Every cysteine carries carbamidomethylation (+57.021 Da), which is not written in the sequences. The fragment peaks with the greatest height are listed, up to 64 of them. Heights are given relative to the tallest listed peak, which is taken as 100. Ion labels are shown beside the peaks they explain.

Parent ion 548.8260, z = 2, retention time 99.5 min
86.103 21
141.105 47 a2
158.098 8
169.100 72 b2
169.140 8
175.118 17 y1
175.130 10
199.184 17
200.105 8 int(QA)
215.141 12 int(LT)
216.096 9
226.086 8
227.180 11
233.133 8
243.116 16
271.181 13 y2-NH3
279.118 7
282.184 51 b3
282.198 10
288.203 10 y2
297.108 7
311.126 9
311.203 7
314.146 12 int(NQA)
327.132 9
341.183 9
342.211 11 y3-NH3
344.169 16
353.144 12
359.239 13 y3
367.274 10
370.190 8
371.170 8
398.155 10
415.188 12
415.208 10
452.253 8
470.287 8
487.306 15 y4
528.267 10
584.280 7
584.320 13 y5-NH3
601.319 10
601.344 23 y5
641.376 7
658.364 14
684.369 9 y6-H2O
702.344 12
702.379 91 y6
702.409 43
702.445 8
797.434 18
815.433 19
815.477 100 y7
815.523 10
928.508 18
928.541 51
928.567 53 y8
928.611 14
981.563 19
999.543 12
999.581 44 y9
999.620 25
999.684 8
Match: PALLTNQALR [99%]
PTMs: none; Molecular formula: C48H85N15O14; Precursor error: -2.4 ppm; Intensity explained: 52%; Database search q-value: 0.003; Residues the ladder does not order: none

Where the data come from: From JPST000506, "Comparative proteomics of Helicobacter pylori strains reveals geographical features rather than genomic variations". Sample details: organism: Helicobacter pylori. Peptides were produced with trypsin as the protease.